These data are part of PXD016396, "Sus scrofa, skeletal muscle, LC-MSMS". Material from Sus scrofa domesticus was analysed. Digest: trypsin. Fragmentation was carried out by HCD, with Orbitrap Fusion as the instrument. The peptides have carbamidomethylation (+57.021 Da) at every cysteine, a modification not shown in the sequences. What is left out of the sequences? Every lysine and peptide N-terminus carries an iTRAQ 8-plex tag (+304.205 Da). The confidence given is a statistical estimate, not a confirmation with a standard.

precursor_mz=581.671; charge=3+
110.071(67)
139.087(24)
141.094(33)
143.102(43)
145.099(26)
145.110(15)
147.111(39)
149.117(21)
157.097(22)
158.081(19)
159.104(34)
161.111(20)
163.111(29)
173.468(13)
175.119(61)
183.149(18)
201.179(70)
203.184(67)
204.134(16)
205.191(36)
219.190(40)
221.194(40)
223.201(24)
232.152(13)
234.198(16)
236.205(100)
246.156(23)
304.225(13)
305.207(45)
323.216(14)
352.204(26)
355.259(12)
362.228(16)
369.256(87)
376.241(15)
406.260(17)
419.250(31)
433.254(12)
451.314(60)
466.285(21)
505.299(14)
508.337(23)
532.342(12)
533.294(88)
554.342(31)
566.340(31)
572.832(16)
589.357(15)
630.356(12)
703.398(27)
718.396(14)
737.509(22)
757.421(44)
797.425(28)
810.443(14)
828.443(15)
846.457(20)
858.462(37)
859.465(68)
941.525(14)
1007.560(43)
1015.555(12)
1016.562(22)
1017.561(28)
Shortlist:
1) NNPPTIVHDK 0.99
Mods: only the fixed ones | Calculated monoisotopic mass: 1741.9936 Da | Backbone bonds with an ion: 7 of 9 | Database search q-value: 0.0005 | Order not shown by the fragments: P3-T5
Peak annotations: immonium H at 110.07 | intact tag at 305.21 | y3 2+ at 352.20 | b1 at 419.25 | y1 at 451.31 | a2 at 505.30 | b2 at 533.29 | y2 at 566.34 | y3 at 703.40 | b5-H2O at 810.44 | b5 at 828.44 | b6 at 941.53